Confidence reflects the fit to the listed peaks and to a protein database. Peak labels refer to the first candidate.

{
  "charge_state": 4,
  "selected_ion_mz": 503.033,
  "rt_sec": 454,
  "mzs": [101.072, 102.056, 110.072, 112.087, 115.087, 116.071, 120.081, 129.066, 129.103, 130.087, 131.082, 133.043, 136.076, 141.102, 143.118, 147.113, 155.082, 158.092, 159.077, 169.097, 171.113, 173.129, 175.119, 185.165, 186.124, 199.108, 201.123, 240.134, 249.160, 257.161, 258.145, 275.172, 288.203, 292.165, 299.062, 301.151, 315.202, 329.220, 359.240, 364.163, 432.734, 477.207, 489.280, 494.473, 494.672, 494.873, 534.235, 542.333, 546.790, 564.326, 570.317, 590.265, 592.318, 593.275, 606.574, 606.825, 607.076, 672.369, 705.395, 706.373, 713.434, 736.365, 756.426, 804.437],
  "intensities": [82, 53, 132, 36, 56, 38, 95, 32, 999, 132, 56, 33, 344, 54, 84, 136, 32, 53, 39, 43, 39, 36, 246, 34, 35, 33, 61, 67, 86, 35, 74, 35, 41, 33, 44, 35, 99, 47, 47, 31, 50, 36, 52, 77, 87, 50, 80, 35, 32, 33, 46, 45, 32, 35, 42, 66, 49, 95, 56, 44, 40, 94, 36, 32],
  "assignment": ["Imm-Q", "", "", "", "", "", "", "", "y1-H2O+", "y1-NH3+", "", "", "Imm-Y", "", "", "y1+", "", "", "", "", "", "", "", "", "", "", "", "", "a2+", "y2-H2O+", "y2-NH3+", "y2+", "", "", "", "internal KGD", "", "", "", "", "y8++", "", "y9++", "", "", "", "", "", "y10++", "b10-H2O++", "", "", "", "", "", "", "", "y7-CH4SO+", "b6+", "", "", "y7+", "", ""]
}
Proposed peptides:
- IYKKGDIVDIKGM[Oxidation]GTVQK (90%)
Mods: oxidation on M13
Chemical formula: C89H153N23O27S
Bonds covered: 7 of 17
From protein: Large ribosomal subunit protein eL21 (RPL21, P46778)
Residues: 33-50
Species: Homo sapiens

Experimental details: The specimen is from Homo sapiens. Recorded for this sample: material: peripheral blood mononuclear cells; treatment: inflammatory stimulation plus dexamethasone; extract: nuclear proteins; method: Q Exactive LC-MS/MS. The protease here was trypsin. The data were collected using HCD fragmentation.